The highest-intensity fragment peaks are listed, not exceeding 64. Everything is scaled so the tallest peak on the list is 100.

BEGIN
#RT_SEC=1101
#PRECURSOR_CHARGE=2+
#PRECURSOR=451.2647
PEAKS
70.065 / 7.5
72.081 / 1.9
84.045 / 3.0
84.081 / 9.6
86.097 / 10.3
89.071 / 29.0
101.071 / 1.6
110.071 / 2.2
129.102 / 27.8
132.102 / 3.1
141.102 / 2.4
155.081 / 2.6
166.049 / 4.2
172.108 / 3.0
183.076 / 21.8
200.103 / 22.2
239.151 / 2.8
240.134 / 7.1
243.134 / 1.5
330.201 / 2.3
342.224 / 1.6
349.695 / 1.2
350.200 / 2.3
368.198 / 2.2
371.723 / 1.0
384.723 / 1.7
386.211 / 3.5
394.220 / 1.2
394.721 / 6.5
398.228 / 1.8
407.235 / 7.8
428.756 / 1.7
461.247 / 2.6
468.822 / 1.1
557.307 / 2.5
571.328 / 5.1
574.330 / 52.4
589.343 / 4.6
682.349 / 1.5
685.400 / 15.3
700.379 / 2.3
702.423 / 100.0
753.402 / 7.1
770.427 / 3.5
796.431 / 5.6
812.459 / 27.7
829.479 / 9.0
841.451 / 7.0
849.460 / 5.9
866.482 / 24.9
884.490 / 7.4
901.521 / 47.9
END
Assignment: AQKGRTQL
Confidence: 90%
Elemental formula: C37H68N14O12 | Monoisotopic mass: 900.5141 Da | Mass error: +0.8 ppm | Share of listed intensity explained: 60% | Cleavages seen: 3 of 7 | Neutral mass: 900.515 Da | Stretches of unproven order: A1-Q2, G4-Q7
Identified fragments: immonium Q-NH3 84.045; immonium K-NH3 84.081; immonium L/I 86.097; immonium Q 101.071; y1 132.102; a2 172.108; b2-NH3 183.076; b2 200.103; y2-NH3 243.134; internal KGR 342.224; internal RTQ 386.211; y7-NH3^2 407.235; y5-NH3 557.307; y5 574.330; y6-NH3 685.400; y6 702.423; b7-NH3 753.402; b7 770.427; precursor 901.521

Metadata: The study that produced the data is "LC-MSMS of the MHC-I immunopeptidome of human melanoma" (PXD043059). Biological source: Homo sapiens. No protease was added before measurement. Mass spectrometer used: orbitrap.